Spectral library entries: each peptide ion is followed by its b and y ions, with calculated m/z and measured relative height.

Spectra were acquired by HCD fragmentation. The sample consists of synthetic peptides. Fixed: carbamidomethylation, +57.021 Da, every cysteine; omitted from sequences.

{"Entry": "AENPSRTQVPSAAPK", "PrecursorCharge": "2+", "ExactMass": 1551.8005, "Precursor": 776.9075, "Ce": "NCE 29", "msms": {"147.113": [8, "y1"], "201.087": [2, "b2"], "244.166": [100, "y2"], "315.130": [2, "b3"], "315.203": [11, "y3"], "386.240": [2, "y4"], "492.249": [4, "b9++"], "540.775": [2, "b10++"], "570.325": [31, "y6"], "571.320": [5, "y11++"], "584.291": [2, "b11++"], "619.846": [15, "y12++"], "655.316": [7, "b6"], "655.328": [7, "b13++"], "676.868": [31, "y13++"], "741.389": [2, "y14++"], "797.452": [2, "y8"], "884.422": [5, "b8"], "898.499": [2, "y9"], "983.490": [38, "b9"], "1167.575": [4, "b11"], "1309.650": [88, "b13"]}}

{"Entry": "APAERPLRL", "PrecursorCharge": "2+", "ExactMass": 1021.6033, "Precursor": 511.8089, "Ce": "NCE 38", "msms": {"132.102": [8, "y1"], "169.097": [100, "b2"], "240.134": [15, "b3"], "288.203": [9, "y2"], "327.724": [39, "y5++"], "369.177": [13, "b4"], "392.245": [5, "y6++"], "427.764": [10, "y7++"], "446.262": [82, "b8++"], "476.290": [46, "y8++"], "498.340": [81, "y4"], "525.278": [28, "b5"], "735.415": [23, "b7"], "854.521": [8, "y7"], "951.573": [6, "y8"]}}

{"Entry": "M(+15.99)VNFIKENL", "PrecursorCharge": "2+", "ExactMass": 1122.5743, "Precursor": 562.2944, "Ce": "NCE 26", "msms": {"132.102": [21, "y1"], "246.145": [9, "y2"], "247.111": [68, "b2"], "361.154": [25, "b3"], "375.204": [12, "b6++"], "439.243": [3, "y7++"], "496.747": [17, "b8++"], "503.282": [55, "y4"], "508.222": [23, "b4"], "616.366": [34, "y5"], "621.307": [22, "b5"], "763.435": [37, "y6"], "877.478": [100, "y7"], "976.546": [13, "y8"], "992.487": [24, "b8"]}}

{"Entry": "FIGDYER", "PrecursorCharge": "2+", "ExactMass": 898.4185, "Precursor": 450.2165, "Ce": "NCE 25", "msms": {"175.119": [2, "y1"], "261.160": [10, "b2"], "304.162": [1, "y2"], "318.181": [1, "b3"], "376.682": [2, "y6++"], "433.208": [1, "b4"], "467.225": [8, "y3"], "582.252": [3, "y4"], "639.273": [100, "y5"], "752.357": [9, "y6"]}}

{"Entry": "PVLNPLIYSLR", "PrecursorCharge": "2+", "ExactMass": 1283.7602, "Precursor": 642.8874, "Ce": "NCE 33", "msms": {"175.119": [14, "y1"], "197.128": [100, "b2"], "288.203": [2, "y2"], "310.213": [31, "b3"], "375.235": [5, "y3"], "424.255": [27, "b4"], "431.263": [15, "y7++"], "488.285": [1, "y8++"], "538.298": [17, "y4"], "651.382": [10, "y5"], "764.466": [6, "y6"], "861.519": [79, "y7"], "975.562": [32, "y8"], "1088.646": [39, "y9"], "1187.715": [6, "y10"]}}

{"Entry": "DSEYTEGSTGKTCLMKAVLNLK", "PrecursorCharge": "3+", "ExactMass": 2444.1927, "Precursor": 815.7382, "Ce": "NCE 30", "msms": {"147.113": [68, "y1"], "203.066": [19, "b2"], "244.166": [9, "y4++"], "260.197": [25, "y2"], "332.109": [34, "b3"], "374.240": [12, "y3"], "487.324": [14, "y4"], "495.172": [12, "b4"], "586.392": [7, "y5"], "657.429": [17, "y6"], "738.425": [12, "y13++"], "788.949": [24, "y14++"], "832.465": [16, "y15++"], "860.976": [100, "y16++"], "925.497": [66, "y17++"], "976.021": [77, "y18++"], "1057.553": [34, "y19++"]}}

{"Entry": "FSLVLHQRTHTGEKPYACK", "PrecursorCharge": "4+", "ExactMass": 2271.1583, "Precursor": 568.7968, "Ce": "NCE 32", "msms": {"147.113": [20, "y1"], "235.108": [28, "b2"], "307.143": [22, "y2"], "319.652": [19, "y5++"], "348.192": [7, "b3"], "378.181": [10, "y3"], "407.228": [6, "b10+++"], "447.260": [5, "b4"], "525.928": [8, "y13+++"], "527.255": [10, "y9++"], "541.244": [12, "y4"], "571.614": [41, "y14+++"], "609.309": [46, "y15+++"], "638.297": [41, "y5"], "642.332": [56, "y16+++"], "680.027": [52, "y17+++"], "709.037": [100, "y18+++"], "709.358": [87, "b18+++"], "724.359": [7, "y12++"], "753.894": [6, "b13++"], "766.392": [8, "y6"], "788.388": [28, "y13++"], "856.918": [31, "y14++"], "895.434": [4, "y7"], "913.460": [22, "y15++"], "952.456": [11, "y8"], "962.994": [4, "y16++"], "1053.503": [7, "y9"]}}